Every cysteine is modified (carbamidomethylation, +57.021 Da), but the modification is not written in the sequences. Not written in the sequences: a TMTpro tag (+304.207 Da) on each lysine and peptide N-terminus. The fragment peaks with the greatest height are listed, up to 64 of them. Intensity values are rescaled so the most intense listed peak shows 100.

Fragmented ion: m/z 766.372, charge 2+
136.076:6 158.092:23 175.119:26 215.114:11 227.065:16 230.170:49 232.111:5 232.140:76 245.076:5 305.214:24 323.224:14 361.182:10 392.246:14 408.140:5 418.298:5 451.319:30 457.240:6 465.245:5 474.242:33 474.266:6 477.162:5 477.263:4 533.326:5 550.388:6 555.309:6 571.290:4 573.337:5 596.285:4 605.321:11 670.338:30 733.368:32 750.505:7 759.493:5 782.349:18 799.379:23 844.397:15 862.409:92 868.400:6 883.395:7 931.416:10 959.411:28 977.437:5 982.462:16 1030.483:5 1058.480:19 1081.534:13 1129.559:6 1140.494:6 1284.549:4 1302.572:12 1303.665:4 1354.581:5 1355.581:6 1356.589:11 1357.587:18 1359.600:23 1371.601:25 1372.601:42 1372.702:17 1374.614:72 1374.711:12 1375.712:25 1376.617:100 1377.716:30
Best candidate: SYDECVLEGR, confident
Formula: C58[13C]7H103N15[15N]2O23S; Monoisotopic mass: 1530.7309 Da; Bonds covered: 9 of 9; From protein: Cation-independent mannose-6-phosphate receptor (Igf2r, Q07113); Neutral mass: 1530.729 Da; Order not fixed by the main ion series: none
Assigned peaks:
imm Y: 136.076
y1-NH3: 158.092
y1: 175.119
y2-NH3: 215.114
y2: 232.140
tag ion: 305.214
y3: 361.182
b1: 392.246
internal YDE: 408.140
y4-NH3: 457.240
y4: 474.266
b2: 555.309
y5: 573.337
b3: 670.338
y6: 733.368
b4: 799.379
y7-H2O: 844.397
y7: 862.409
a5: 931.416
b5: 959.411
y8: 977.437
a6: 1030.483
b6: 1058.480
y9: 1140.494

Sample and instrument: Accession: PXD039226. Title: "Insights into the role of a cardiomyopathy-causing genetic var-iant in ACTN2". The biological material was derived from Mus musculus. Sample details: strain: C57BL/6J; material: embryonic heart ventricle; time: embryonic day 15.5; multiplexed genotypes: wild type and homozygous Actn2 p.Met228Thr (6 each). Peptides were generated by digestion with trypsin. The data come from Q Exactive HF.